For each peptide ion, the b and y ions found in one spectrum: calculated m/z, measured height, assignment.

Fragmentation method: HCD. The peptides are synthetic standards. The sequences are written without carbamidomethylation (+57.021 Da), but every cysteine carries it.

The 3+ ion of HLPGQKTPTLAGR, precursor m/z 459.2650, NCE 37
175.119  210 <y1>,
232.140  39 <y2>,
251.150  660 <b2>,
303.178  124 <y3>,
307.685  99 <y6^2>,
405.224  45 <b4>,
416.262  170 <y4>,
422.256  41 <y8^2>,
517.309  247 <y5>,
533.283  66 <b5>,
563.322  82 <y11^2>,
614.362  999 <y6>,
715.410  234 <y7>,
843.505  84 <y8>,
971.563  15 <y9>,
1028.585  40 <y10>

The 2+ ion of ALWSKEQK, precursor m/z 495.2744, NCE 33
147.113  151 <y1>,
185.128  292 <b2>,
266.658  3 <y4^2>,
275.171  138 <y2>,
310.174  8 <y5^2>,
371.208  41 <b3>,
403.214  675 <y6^2>,
404.214  127 <y3>,
458.240  31 <b4>,
459.756  253 <y7^2>,
532.309  166 <y4>,
586.335  12 <b5>,
619.341  752 <y5>,
715.377  55 <b6>,
805.420  999 <y6>,
843.436  18 <b7>,
918.504  29 <y7>

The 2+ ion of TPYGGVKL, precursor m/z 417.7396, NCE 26
132.102  104 <y1>,
199.108  180 <b2>,
260.197  114 <y2>,
318.689  91 <y6^2>,
352.192  25 <b7^2>,
359.265  10 <y3>,
362.171  50 <b3>,
367.216  999 <y7^2>,
416.287  44 <y4>,
419.193  13 <b4>,
473.308  296 <y5>,
476.214  37 <b5>,
575.282  139 <b6>,
636.372  457 <y6>,
703.377  69 <b7>,
733.424  151 <y7>

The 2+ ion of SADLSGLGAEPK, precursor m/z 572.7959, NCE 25
147.113  68 <y1>,
159.076  375 <b2>,
244.166  336 <y2>,
274.103  859 <b3>,
373.208  81 <y3>,
387.187  184 <b4>,
444.245  82 <y4>,
474.219  143 <b5>,
493.761  18 <y10^2>,
501.267  309 <y5>,
529.280  38 <y11^2>,
531.241  53 <b6>,
614.351  95 <y6>,
644.325  73 <b7>,
671.372  572 <y7>,
758.404  999 <y8>,
871.488  202 <y9>,
901.426  60 <b10>,
986.515  354 <y10>

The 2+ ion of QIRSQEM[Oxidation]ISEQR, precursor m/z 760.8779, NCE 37
175.119  437 <y1>,
242.150  38 <b2>,
303.178  999 <y2>,
398.251  124 <b3>,
432.220  52 <y3>,
445.213  31 <b7^2>,
485.283  29 <b4>,
519.252  238 <y4>,
613.342  33 <b5>,
632.336  122 <y5>,
742.384  240 <b6>,
779.372  45 <y6>,
889.420  57 <b7>,
1002.504  37 <b8>,
1218.578  60 <b10>